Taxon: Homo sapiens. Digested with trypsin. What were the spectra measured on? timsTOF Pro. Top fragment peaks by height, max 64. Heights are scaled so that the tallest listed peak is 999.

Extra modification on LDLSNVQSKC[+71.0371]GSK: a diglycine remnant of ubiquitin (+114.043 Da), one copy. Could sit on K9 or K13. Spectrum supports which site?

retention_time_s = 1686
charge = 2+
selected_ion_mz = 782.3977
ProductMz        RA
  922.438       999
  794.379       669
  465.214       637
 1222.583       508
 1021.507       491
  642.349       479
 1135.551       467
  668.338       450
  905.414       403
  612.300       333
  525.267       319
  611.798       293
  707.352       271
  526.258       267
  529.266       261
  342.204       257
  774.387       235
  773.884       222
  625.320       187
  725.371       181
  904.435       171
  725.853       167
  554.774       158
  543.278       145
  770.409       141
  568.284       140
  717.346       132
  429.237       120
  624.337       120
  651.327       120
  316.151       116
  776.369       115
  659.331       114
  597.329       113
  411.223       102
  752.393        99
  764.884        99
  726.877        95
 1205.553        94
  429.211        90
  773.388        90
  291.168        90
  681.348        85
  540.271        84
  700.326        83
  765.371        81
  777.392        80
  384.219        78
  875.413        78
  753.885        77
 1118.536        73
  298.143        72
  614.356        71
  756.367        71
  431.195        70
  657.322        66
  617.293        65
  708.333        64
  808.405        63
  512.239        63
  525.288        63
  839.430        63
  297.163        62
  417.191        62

Site: K9. Peptide: LDLSNVQSK[+114.0429]C[+71.0371]GSK. Checked against y3 at 291.168 and y4 at 465.214: K9 fits, no fit for K13.

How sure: 0.90
Interpreted peaks: y7 (922.438), y6 (794.379), y4 (465.214), y10 (1222.583), y8 (1021.507), b6 (642.349), y9 (1135.551), y11^2 (668.338), y7-NH3 (905.414), y10^2 13C (612.300), b5-H2O (525.267), y10^2 (611.798), y5 (707.352), b5-NH3 (526.258), b3 (342.204), precursor-NH3^2 13C (774.387), precursor-NH3^2 (773.884), b6-NH3 (625.320), y7-H2O (904.435), y12^2 (725.853), b5 (543.278), b7 (770.409), y9^2 (568.284), y12-NH3^2 (717.346), b4 (429.237), b6-H2O (624.337), internal-DLS (316.151), y6-H2O (776.369), y11-H2O^2 (659.331), b4-H2O (411.223), b7-H2O (752.393), y10-NH3 (1205.553), internal-SNVQ (429.211), precursor-H2O^2 (773.388), y3 (291.168), b12-H2O^2 (700.326), y9-NH3 (1118.536), internal-DLS-H2O (298.143), a6 (614.356), b11-NH3^2 (657.322), b8-H2O (839.430), internal-K[+114.0429]C[+71.0371] (417.191)